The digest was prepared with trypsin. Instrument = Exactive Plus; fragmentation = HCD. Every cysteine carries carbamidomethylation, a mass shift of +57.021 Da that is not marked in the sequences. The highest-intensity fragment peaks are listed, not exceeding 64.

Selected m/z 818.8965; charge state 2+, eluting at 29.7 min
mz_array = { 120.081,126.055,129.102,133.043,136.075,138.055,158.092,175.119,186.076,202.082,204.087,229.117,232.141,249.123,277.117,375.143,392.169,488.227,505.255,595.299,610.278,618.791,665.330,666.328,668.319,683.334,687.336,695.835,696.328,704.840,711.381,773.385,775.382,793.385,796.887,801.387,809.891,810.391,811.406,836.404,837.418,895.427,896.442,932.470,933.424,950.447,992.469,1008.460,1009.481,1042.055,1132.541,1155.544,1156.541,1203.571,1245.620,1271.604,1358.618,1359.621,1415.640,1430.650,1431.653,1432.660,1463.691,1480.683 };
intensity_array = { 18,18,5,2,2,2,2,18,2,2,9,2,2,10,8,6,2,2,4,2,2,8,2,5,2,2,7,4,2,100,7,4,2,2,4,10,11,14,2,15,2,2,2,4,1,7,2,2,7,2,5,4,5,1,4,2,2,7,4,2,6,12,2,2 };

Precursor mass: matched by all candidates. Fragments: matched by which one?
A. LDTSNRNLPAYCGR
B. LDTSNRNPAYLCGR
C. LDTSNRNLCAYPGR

Answer: B

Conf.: 99%
Matched peaks:
y1 +R	175.119
y2 +G	232.141
y3 +C	392.169
y4 +L	505.255
y5 +Y	668.319
y7 +PA	836.404
y8 +N	950.447
y12²⁺	704.840
b2 +LD	229.117
b6	687.336
b7 +N	801.387
b10 +PAY	1132.541
b11 +L	1245.620
y1-NH3	158.092
y3-NH3	375.143
y4-NH3	488.227
y8-NH3	933.424
y10-NH3	1203.571
y12-H2O²⁺	695.835
y12-NH3²⁺	696.328
a7	773.385
prec-H2O²⁺	809.891
prec-NH3²⁺	810.391
internal SN	202.082
imm. C(cam)	133.043
imm. Y	136.075